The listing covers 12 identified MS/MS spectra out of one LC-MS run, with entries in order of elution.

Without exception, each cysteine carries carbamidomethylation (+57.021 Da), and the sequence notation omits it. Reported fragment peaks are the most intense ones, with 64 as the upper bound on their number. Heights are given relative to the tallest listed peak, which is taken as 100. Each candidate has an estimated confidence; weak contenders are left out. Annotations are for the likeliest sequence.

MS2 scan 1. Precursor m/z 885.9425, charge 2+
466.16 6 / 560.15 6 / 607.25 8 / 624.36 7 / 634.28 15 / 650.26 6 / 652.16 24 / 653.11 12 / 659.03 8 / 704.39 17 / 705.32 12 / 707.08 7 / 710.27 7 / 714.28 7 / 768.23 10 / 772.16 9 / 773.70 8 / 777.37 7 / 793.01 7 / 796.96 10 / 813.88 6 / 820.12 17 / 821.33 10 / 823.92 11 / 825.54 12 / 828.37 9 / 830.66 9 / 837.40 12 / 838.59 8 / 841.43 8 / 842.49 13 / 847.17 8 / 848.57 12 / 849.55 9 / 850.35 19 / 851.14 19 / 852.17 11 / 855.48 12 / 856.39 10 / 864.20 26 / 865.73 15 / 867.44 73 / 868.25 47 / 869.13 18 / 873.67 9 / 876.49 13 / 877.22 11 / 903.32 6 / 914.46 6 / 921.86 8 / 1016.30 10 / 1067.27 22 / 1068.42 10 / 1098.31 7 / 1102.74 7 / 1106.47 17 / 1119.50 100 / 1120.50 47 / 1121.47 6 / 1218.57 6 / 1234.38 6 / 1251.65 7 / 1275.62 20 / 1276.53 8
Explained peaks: 837.40 -> y7 | 1119.50 -> y10 +PNA | 560.15 -> y10(2+) | 1218.57 -> y11 +V | 1275.62 -> y12 +G | 707.08 -> y13(2+) +H | 793.01 -> y15(2+) +AT | 652.16 -> b6 | 1234.38 -> b12 | 607.25 -> y5-NH3 | 634.28 -> b6-H2O | 877.22 -> parent-H2O(2+) | 653.11 -> b6 13C | 838.59 -> y7 13C | 1120.50 -> y10 13C | 1276.53 -> y12 13C
Sequences that fit:
- WATHGVPNAVNSHPQR, probability 99%
Precursor error: -0.3 ppm
Explained intensity: 32%
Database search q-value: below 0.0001
Taxon: Mus musculus

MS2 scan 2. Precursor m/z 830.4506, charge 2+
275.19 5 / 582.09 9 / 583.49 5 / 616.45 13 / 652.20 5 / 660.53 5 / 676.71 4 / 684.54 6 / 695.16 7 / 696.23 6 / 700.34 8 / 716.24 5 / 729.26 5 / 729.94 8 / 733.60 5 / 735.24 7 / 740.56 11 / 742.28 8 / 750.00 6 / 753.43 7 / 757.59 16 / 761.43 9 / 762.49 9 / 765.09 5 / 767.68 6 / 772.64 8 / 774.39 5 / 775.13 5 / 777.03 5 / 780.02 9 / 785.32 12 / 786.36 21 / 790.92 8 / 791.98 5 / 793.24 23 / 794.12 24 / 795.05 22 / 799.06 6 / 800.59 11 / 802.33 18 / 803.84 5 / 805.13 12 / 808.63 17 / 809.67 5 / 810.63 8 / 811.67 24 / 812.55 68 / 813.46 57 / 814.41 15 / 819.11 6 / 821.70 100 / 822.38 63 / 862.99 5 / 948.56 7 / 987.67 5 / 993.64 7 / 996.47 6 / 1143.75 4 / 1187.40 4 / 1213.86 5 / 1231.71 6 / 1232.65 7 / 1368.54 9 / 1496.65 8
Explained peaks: 275.19 -> y2 +KK | 762.49 -> y6 | 948.56 -> y8 +SV | 1231.71 -> y11 +GLL | 1213.86 -> y11-H2O | 582.09 -> b6-NH3 | 1368.54 -> b13-NH3 | 1496.65 -> b14-NH3 | 616.45 -> y11(2+) or y5-H2O | 757.59 -> b14(2+) or y14-H2O(2+) | 821.70 -> parent-H2O(2+) | 822.38 -> parent-NH3(2+)
Sequences that fit:
- QGQDGLLSVKETEKK, probability 90%
Precursor error: +1.6 ppm
Explained intensity: 31%
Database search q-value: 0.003
Taxon: Mus musculus

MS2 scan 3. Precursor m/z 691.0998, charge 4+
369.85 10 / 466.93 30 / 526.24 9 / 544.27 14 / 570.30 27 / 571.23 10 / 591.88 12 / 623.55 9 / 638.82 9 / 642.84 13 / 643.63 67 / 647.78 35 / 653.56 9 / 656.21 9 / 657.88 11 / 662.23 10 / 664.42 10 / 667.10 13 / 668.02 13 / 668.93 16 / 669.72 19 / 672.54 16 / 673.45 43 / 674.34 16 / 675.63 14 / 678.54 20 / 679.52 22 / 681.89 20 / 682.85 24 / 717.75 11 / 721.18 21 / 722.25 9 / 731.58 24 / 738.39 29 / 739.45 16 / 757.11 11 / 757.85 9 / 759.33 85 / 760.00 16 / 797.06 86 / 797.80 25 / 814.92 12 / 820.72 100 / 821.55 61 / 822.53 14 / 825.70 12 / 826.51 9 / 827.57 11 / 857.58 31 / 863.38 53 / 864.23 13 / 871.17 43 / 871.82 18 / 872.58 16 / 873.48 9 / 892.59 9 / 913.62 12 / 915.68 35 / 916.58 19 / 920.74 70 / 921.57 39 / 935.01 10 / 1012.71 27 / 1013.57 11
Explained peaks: 570.30 -> y6 | 738.39 -> y8 +PA | 466.93 -> y10(2+) +GH | 759.33 -> y21(3+) | 797.06 -> y22(3+) +L | 820.72 -> y23(3+) +A | 863.38 -> y24(3+) +Q | 915.68 -> b16(2+) | 1012.71 -> b18(2+) +GH | 571.23 -> y6 13C | 739.45 -> y8 13C
Sequences that fit:
- SSQALNEEESERKLLDGHPAPASPAK, probability 90%
Precursor error: +0.8 ppm
Explained intensity: 33%
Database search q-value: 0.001
Taxon: Mus musculus

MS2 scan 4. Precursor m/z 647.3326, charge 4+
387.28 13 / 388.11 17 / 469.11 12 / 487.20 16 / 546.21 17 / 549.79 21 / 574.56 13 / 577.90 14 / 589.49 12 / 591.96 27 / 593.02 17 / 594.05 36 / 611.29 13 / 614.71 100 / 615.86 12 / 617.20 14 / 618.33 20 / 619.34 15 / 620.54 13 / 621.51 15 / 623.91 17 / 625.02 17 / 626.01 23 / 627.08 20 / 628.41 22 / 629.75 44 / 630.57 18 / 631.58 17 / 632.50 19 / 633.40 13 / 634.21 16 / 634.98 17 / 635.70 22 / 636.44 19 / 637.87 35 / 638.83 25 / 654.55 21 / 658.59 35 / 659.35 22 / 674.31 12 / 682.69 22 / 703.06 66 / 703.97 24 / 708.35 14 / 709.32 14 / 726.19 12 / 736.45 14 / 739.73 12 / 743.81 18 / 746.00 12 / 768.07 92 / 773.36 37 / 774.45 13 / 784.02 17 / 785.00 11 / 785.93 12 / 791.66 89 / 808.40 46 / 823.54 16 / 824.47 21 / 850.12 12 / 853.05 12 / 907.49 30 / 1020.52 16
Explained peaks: 708.35 -> y5 | 823.54 -> y6 +D | 654.55 -> y11(2+) | 703.06 -> y12(2+) +P | 853.05 -> y15(2+) +GGW | 791.66 -> y21(3+) | 591.96 -> b11(2+) | 726.19 -> b14(2+) +PNG | 773.36 -> b15-H2O(2+)
Sequences that fit:
- TIHRETGSGGWPNGLTVDYLEKR, probability 90%
Precursor error: +1.0 ppm
Explained intensity: 20%
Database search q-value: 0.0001
Taxon: Mus musculus

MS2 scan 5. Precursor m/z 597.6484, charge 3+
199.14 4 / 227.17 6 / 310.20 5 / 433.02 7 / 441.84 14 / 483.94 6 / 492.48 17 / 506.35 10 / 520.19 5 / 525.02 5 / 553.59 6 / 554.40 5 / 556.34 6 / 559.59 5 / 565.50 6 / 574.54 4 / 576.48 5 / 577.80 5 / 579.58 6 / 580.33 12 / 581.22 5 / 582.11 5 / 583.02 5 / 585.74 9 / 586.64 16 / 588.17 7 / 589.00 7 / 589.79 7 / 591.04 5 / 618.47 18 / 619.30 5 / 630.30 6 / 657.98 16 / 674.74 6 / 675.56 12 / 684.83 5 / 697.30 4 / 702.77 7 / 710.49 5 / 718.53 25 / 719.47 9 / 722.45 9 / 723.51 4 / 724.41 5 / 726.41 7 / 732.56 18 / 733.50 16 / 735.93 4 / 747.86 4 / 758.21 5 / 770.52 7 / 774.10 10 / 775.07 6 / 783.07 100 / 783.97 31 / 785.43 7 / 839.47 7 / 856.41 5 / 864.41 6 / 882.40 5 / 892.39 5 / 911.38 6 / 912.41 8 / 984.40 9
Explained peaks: 618.47 -> y10(2+) | 718.53 -> y12(2+) +SL | 783.07 -> y13(2+) +E | 839.47 -> y14(2+) +L | 227.17 -> b2 +LL | 556.34 -> b5 +ESL | 585.74 -> b10(2+) | 774.10 -> y13-H2O(2+) | 199.14 -> a2
Sequences that fit:
- LLESLEEQEVKGFNR, probability 85%
- LLLESQEFDHFLATK, probability 5%
The evidence is split between these peptides.
Precursor error: +1.3 ppm
Explained intensity: 30%
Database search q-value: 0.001
Taxon: Mus musculus

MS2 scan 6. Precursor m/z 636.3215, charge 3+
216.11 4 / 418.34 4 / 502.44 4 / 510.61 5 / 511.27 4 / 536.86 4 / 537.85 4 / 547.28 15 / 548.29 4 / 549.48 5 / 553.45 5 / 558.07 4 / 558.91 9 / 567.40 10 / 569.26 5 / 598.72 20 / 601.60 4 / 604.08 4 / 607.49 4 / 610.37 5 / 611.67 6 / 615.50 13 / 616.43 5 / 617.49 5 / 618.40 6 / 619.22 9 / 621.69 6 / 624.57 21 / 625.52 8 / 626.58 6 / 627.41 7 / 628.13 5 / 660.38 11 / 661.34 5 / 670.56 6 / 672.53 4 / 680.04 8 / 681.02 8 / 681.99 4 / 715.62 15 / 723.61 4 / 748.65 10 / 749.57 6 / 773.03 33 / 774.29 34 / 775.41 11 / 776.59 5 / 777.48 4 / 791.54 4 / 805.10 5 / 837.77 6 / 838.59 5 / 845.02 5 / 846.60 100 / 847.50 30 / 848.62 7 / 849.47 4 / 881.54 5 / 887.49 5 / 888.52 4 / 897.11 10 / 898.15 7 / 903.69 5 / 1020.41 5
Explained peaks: 598.72 -> y14(3+) | 680.04 -> b11(2+) | 773.03 -> b12(2+) +W | 619.22 -> y5-NH3 | 558.91 -> b9-H2O(2+)
Sequences that fit:
- IDQYQKKVMHSWTDK, probability 90%
Precursor error: +1.0 ppm
Explained intensity: 13%
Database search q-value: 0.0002
Taxon: Mus musculus

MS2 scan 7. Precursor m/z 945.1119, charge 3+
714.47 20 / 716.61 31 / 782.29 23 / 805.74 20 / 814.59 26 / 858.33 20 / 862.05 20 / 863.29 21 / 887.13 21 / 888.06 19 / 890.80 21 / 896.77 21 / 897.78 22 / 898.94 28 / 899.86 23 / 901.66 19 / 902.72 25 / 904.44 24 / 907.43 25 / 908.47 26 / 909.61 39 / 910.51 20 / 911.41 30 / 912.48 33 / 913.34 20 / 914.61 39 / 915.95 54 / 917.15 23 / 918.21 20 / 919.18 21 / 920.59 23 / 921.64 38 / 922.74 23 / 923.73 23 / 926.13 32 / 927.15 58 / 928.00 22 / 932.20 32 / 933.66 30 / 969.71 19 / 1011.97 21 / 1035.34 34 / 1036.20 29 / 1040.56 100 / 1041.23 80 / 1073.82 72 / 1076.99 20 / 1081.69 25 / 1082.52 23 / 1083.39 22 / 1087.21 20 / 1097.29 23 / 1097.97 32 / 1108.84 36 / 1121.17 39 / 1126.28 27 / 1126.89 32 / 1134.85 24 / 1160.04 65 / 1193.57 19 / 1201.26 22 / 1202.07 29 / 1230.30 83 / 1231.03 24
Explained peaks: 898.94 -> y15(2+) | 1035.34 -> y17(2+) +WS | 1230.30 -> y21(2+) | 921.64 -> y24(3+) +GFV | 716.61 -> y12(2+) or y6
Sequences that fit:
- AGFVGGQFWSAYMPCDTQNKDAVKR, probability 90%
Precursor error: +0.9 ppm
Explained intensity: 11%
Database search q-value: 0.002
Taxon: Mus musculus

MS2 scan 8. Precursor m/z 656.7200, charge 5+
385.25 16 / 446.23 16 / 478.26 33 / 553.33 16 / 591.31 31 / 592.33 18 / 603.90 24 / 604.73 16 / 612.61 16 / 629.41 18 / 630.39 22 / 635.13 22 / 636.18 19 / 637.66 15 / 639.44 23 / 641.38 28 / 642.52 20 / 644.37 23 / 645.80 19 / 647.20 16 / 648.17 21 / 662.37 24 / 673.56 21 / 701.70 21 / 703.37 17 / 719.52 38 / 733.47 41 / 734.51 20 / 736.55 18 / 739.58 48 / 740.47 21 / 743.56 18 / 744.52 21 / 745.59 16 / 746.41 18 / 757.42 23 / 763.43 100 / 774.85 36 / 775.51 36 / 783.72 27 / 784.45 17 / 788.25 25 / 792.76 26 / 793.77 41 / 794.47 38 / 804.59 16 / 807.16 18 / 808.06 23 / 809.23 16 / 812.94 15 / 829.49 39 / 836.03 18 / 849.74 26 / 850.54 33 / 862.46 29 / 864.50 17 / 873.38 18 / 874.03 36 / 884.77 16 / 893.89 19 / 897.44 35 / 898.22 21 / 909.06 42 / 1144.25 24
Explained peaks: 478.26 -> y4 | 591.31 -> y5 +L | 662.37 -> y6 +A | 733.47 -> y7 +A | 862.46 -> y8 +E | 804.59 -> y15(2+) | 897.44 -> y16(2+) +W | 739.58 -> b19(3+) | 1144.25 -> b20(2+) +A | 763.43 -> b20(3+) | 644.37 -> y6-H2O | 784.45 -> b7-H2O | 734.51 -> y7 13C
Sequences that fit:
- ALFQDVQKPSQDEWGKTQEAMEAALAMEK, probability 90%
Precursor error: +1.5 ppm
Explained intensity: 27%
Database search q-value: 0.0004

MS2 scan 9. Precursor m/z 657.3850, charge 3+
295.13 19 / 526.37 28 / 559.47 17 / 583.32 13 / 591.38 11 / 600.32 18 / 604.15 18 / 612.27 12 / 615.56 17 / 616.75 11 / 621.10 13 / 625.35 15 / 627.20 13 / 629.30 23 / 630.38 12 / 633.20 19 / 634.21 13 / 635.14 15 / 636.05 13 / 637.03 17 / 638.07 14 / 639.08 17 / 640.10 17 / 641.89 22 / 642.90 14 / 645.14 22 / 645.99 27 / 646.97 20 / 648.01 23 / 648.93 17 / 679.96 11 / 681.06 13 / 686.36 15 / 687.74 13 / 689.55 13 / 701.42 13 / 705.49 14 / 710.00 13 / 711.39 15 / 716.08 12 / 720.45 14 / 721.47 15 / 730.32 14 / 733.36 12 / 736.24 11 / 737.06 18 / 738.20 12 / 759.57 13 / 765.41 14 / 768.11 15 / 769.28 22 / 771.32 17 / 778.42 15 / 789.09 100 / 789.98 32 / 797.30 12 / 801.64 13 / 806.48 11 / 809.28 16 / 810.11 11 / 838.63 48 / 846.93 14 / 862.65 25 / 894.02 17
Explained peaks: 600.32 -> y5 | 635.14 -> y10(2+) | 789.09 -> y13(2+) +PPN | 838.63 -> y14(2+) +V | 295.13 -> b2 +FF | 629.30 -> b10(2+) | 721.47 -> b12(2+) +IA
Sequences that fit:
- FFVPPNIKQWIALLQR, probability 90%
Precursor error: +1.5 ppm
Explained intensity: 21%
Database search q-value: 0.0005
Taxon: Mus musculus

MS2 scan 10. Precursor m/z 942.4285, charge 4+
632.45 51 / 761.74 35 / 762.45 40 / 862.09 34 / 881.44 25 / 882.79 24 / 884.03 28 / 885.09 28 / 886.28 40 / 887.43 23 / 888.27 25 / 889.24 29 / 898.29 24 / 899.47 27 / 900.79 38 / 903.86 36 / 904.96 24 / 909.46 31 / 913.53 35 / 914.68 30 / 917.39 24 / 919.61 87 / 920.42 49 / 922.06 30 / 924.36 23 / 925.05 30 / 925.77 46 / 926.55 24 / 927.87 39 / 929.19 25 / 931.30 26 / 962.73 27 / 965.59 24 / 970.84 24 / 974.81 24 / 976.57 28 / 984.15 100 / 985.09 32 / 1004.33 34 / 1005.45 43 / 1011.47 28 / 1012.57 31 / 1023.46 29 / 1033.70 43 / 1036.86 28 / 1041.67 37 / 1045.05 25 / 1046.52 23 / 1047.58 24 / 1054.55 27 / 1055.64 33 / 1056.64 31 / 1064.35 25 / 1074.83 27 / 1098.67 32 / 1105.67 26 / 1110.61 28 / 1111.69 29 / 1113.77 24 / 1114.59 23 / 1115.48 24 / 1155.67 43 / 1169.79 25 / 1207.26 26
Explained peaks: 984.15 -> y16(2+) | 1033.70 -> y17(2+) +V | 1155.67 -> y19(2+) +DE | 898.29 -> b8 | 1011.47 -> b9 +I | 1110.61 -> b10 +V | 900.79 -> b16(2+) | 965.59 -> b17(2+) +E | 919.61 -> y23(3+) or y15(2+)
Sequences that fit:
- FGSSEIYNIVEAFDEVEDSLCVPQYNRDGEER, probability 90%
Precursor error: +2.9 ppm
Explained intensity: 20%
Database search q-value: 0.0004
Taxon: Mus musculus

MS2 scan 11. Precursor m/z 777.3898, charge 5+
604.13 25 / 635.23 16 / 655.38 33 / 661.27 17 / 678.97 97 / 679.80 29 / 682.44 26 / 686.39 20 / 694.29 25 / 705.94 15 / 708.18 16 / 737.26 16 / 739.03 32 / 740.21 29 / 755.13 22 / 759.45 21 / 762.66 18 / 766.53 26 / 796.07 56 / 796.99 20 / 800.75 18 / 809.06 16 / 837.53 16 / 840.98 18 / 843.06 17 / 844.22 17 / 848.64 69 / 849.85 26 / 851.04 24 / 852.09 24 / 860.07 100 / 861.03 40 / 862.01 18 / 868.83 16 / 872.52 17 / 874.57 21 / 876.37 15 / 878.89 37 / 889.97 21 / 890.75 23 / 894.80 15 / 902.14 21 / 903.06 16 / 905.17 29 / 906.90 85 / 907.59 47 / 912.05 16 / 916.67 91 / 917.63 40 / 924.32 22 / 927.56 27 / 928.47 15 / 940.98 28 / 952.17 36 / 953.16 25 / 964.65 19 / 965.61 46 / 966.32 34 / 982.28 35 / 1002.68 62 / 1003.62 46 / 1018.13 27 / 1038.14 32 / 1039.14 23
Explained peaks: 635.23 -> y5 | 952.17 -> y17(2+) | 1002.68 -> y18(2+) +T | 1038.14 -> y19(2+) +A | 848.64 -> b14(2+)
Sequences that fit:
- IQLLEEELDRAQEQLATALQNLEEAEKAADESER, probability 90%
Precursor error: -0.1 ppm
Explained intensity: 11%
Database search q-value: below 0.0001
Taxon: Mus musculus

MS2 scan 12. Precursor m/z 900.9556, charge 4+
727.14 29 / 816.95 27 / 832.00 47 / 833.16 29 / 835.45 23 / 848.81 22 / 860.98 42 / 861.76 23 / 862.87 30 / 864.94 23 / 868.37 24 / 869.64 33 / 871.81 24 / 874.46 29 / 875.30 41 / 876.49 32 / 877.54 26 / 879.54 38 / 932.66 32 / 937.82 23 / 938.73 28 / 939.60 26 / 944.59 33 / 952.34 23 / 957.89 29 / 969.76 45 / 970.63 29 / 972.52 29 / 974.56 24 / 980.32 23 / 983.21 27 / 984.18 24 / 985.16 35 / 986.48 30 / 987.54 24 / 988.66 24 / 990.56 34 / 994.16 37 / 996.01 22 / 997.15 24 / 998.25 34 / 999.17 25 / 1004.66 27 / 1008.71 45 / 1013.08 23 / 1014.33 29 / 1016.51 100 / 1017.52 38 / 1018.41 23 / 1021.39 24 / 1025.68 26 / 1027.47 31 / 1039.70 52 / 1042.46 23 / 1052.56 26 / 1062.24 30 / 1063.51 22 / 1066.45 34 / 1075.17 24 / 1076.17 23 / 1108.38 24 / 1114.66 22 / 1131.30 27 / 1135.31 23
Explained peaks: 875.30 -> y7 | 1004.66 -> y8 +E | 932.66 -> y16(2+) | 879.54 -> b9 | 1008.71 -> b10 +E | 869.64 -> b16(2+) | 969.76 -> b18(2+) +VT | 998.25 -> b19(2+) +G | 1062.24 -> b20(2+) +Q
Sequences that fit:
- AKGGEEPLPEGLFWLLVTGQM(ox)PTEEQVSWLSR, probability 90%
Precursor error: -1.0 ppm
Explained intensity: 17%
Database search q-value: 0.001
Taxon: Mus musculus

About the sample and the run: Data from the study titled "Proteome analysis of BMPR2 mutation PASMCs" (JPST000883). The analysed material came from Mus musculus. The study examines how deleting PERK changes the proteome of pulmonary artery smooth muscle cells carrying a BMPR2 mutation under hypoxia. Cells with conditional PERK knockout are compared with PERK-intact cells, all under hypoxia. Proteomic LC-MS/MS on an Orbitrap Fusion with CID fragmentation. Sample conditions: material: pulmonary artery smooth muscle cells; treatment: hypoxia. Protease used: trypsin. The experiment used Orbitrap Fusion ETD as its mass spectrometer. Fragment tolerance: 0.5 m/z.